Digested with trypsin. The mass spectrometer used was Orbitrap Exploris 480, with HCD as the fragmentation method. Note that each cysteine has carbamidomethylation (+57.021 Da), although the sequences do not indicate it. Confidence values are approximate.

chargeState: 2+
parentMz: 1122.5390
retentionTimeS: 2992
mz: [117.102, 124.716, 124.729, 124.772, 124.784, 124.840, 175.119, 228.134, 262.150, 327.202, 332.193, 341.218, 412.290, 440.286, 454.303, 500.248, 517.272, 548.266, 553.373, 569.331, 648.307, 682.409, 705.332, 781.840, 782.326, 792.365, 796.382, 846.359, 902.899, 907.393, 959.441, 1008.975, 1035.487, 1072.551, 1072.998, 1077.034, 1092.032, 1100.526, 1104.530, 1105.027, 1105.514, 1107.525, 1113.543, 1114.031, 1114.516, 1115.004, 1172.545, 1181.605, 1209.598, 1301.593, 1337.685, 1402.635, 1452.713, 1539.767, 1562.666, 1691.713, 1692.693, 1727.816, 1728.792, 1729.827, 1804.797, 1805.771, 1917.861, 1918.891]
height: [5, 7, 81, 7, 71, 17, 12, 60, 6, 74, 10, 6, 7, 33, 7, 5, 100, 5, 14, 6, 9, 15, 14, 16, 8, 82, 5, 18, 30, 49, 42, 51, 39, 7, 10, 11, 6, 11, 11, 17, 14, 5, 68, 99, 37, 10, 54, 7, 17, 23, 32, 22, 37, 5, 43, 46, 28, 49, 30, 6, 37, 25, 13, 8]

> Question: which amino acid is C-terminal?
Arginine, R.

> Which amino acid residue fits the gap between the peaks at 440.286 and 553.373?
Spacing 113.087 -> leucine or isoleucine (L/I), residue mass 113.084.

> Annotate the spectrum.
175.12  y(1) +R
262.15  y(2) +S
517.27  y(5) +PGT
648.31  y(6) +M
705.33  y(7) +G
792.37  y(8) +S
907.39  y(9) +D
1035.49  y(10) +K
1172.55  y(11) +H
1301.59  y(12) +E
1402.64  y(13) +T
1562.67  y(14) +C
781.84  y(14)^2
1691.71  y(15) +E
846.36  y(15)^2
1804.80  y(16) +L
902.90  y(16)^2
1917.86  y(17) +I
959.44  y(17)^2
1008.98  y(18)^2 +V
1073.00  y(19)^2 +Q
228.13  b(2) +VQ
327.20  b(3) +V
440.29  b(4) +I
553.37  b(5) +L
682.41  b(6) +E
1209.60  b(10)
1337.69  b(11) +K
1452.71  b(12) +D
1727.82  b(15) +SGM
500.25  y(5)-NH3
412.29  a(4)
1113.54  precursor-H2O^2
1114.03  precursor-NH3^2
341.22  int QVI
454.30  int QVIL

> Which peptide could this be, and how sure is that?
VQVILECTEHKDSGMPGTSR
Reliability: high